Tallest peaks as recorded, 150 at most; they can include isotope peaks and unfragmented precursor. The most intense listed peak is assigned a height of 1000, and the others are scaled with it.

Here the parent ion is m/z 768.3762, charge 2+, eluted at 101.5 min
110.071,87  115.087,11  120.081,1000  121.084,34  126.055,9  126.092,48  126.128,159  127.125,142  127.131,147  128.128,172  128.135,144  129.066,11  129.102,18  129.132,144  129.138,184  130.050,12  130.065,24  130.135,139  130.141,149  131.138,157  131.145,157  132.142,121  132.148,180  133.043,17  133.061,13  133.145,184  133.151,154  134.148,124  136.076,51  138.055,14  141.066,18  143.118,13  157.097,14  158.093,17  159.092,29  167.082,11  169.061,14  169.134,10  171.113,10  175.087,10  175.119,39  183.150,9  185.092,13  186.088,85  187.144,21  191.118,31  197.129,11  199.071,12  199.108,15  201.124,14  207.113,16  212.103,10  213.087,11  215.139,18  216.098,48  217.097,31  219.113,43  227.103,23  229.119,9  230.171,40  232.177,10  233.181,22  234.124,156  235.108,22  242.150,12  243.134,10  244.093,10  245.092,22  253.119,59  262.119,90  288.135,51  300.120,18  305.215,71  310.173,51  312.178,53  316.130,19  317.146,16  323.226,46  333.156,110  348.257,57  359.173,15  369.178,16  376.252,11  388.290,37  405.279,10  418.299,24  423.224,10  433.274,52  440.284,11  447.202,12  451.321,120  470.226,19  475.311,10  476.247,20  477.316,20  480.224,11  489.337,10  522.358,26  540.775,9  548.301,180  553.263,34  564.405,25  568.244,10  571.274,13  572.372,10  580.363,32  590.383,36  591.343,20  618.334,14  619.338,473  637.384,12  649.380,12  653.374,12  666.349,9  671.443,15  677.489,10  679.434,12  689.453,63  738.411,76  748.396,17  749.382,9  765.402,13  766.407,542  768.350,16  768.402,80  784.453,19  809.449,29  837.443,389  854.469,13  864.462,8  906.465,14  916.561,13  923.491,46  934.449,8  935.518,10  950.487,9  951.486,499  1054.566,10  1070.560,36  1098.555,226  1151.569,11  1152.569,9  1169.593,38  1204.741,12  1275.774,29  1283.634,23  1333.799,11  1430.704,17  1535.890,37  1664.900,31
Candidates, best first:
1. [TMTpro]-QDAFANFANFS, 0.99
Mods: a TMTpro tag on the N-terminus
Calculated mass: 1534.7377 Da
Mass error: +0.1 ppm
Bond coverage: 10 of 10
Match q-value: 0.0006
Termini: one end was not made by the enzyme
Order not shown by the fragments: none
What each peak is: 120.08 -> immonium F, 121.08 -> immonium F iso1, 126.13 -> reporter, 127.13 -> reporter, 127.13 -> reporter, 128.13 -> reporter, 128.14 -> reporter, 129.13 -> reporter, 129.14 -> reporter, 130.14 -> reporter, 130.14 -> reporter, 131.14 -> reporter, 131.15 -> reporter, 132.14 -> reporter, 132.15 -> reporter, 133.15 -> reporter, 133.15 -> reporter, 134.15 -> reporter, 158.09 -> AN-CO internal, 186.09 -> AN internal, 191.12 -> AF-CO internal, 219.11 -> AF internal, 234.12 -> NF-CO internal, 235.11 -> y2-H2O, 253.12 -> y2, 262.12 -> NF internal, 305.22 -> intact tag, 333.16 -> FAN internal, 405.28 -> a1, 433.27 -> b1, 447.20 -> NFAN internal, 480.22 -> FANF internal, 548.30 -> b2, 568.24 -> y5-NH3, 591.34 -> a3, 619.34 -> b3, 738.41 -> a4, 748.40 -> b4-H2O, 749.38 -> b4-NH3, 766.41 -> b4, 809.45 -> a5, 837.44 -> b5, 923.49 -> a6, 951.49 -> b6, 1070.56 -> a7, 1098.56 -> b7, 1169.59 -> b8, 1283.63 -> b9, 1430.70 -> b10

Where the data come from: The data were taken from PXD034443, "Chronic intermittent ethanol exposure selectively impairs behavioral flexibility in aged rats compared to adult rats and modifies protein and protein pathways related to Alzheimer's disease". The sample is from Rattus norvegicus. Recorded for this sample: material: hippocampus; time: young adult (8 weeks old at start); tmt mix: ethanol gavage and water gavage rats; fraction: 3. Peptides were produced with trypsin as the protease. The instrument in this experiment was Q Exactive HF.